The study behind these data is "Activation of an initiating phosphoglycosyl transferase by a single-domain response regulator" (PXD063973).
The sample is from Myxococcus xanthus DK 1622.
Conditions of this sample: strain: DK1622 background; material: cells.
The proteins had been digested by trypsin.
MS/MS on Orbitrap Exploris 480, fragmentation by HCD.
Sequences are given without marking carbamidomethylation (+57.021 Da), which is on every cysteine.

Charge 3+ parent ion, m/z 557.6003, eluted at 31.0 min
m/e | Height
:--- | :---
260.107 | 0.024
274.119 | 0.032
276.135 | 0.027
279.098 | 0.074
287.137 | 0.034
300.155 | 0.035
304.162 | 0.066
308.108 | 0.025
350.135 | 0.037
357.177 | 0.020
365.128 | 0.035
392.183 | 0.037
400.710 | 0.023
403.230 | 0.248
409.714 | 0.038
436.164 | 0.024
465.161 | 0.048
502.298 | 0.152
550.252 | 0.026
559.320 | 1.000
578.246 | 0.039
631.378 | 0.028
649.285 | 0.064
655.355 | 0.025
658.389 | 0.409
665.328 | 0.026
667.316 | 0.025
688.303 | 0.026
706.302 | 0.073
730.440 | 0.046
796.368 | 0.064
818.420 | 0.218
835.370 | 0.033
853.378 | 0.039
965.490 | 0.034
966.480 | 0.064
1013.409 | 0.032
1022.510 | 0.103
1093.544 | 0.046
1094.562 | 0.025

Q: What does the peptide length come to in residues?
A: 15 amino acid residues.

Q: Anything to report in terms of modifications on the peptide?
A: None to report.

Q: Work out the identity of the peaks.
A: {"y5+": 559.320, "y6+": 658.389, "y3+": 403.230, "y7+": 818.420, "y4+": 502.298, "y9+": 1022.510, "YD internal": 279.098, "b7+": 706.302, "y2+": 304.162, "b6+": 649.285, "b4+": 465.161, "y10+": 1093.544, "b5+": 578.246, "b8+": 853.378, "y7++": 409.714, "b3+": 350.135, "YDL internal": 392.183, "GFC internal": 365.128, "DLA internal": 300.155, "y8+": 965.490, "y2-NH3+": 287.137, "b8-H2O+": 835.370, "b9+": 1013.409, "AGF internal": 276.135, "a5+": 550.252, "FC internal": 308.108, "CV internal": 260.107, "AGFC internal": 436.164, "y7-H2O++": 400.710, "DLAG internal": 357.177}

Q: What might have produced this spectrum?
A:
1) GEYDLAGFCVGVVER (near certain)

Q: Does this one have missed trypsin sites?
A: Missed cleavages: none.